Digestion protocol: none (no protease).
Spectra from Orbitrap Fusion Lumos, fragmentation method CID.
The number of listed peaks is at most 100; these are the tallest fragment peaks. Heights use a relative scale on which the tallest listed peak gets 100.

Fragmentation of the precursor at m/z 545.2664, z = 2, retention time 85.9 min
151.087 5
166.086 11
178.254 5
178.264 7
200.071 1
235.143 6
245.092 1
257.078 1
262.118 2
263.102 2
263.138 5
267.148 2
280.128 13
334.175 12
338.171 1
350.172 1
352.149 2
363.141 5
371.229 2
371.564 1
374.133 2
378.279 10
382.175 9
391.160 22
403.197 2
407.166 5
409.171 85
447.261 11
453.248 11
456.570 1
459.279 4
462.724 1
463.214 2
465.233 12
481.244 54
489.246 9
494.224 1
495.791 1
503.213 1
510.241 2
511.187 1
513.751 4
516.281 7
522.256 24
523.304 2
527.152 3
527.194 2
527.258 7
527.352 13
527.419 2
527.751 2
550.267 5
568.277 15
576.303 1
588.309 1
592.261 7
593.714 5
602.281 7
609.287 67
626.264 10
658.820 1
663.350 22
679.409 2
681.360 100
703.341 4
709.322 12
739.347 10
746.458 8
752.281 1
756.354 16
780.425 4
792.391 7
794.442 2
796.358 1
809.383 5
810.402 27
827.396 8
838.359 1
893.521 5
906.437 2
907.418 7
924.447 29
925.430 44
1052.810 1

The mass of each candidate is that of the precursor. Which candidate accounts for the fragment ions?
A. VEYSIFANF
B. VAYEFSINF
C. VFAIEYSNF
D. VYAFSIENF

D: VYAFSIENF. Number of matched b and y ions: 4 for A, 7 for B, 4 for C and 14 for D.

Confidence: very strong
Peak identities: {"166.086": "y1", "235.143": "a2", "262.118": "y2-H2O", "263.102": "y2-NH3", "263.138": "b2", "280.128": "y2", "334.175": "b3", "391.160": "y3-H2O", "409.171": "y3", "453.248": "a4", "481.244": "b4", "522.256": "y4", "550.267": "b5-H2O", "568.277": "b5", "592.261": "y5-NH3", "609.287": "y5", "663.350": "b6-H2O", "681.360": "b6", "756.354": "y6", "792.391": "b7-H2O", "809.383": "y7-H2O", "810.402": "b7", "827.396": "y7", "906.437": "b8-H2O", "907.418": "b8-NH3", "924.447": "b8"}
Likely co-fragmented peptide: FFSPM(+15.99)LGEF [z=2] - y3 352.149, b3 382.175, y4 465.233, b5 626.264, y6 709.322, b6 739.347, y7 796.358